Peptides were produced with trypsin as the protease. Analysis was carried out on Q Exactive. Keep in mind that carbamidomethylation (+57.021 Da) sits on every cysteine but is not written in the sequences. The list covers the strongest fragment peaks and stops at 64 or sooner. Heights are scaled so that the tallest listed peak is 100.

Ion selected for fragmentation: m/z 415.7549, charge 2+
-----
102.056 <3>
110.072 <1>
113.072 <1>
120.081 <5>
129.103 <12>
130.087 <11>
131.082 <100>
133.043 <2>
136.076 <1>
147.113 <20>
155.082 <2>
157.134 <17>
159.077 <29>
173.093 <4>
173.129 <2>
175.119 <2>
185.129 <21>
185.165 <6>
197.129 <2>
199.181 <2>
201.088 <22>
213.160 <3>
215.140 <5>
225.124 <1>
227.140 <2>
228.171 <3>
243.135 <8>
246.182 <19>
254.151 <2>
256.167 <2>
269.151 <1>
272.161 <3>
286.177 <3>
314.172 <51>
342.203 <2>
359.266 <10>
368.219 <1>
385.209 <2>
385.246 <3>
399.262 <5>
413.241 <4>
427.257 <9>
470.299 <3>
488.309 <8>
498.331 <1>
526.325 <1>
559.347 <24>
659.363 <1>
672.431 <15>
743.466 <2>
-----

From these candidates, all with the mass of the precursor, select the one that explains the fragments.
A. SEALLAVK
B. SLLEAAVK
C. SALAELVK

Select C (SALAELVK). Matching b and y ions: 3 for A, 3 for B and 9 for C.

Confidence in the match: 0.99
Fragment annotation: 102.06 -> imm(E); 129.10 -> y1-H2O; 130.09 -> y1-NH3; 131.08 -> a2; 147.11 -> y1; 157.13 -> int AL-CO; 159.08 -> b2; 173.09 -> int AE-CO; 185.13 -> int AL; 185.17 -> int LV-CO; 201.09 -> int AE; 213.16 -> int LV; 215.14 -> int EL-CO; 225.12 -> int EL-H2O; 228.17 -> y2-H2O; 243.14 -> int EL; 246.18 -> y2; 254.15 -> b3-H2O; 256.17 -> int ALA; 272.16 -> b3; 314.17 -> int LAE; 342.20 -> int ELV; 359.27 -> y3; 385.21 -> int ALAE; 413.24 -> int AELV; 427.26 -> int LAEL; 470.30 -> y4-H2O; 488.31 -> y4; 559.35 -> y5; 672.43 -> y6; 743.47 -> y7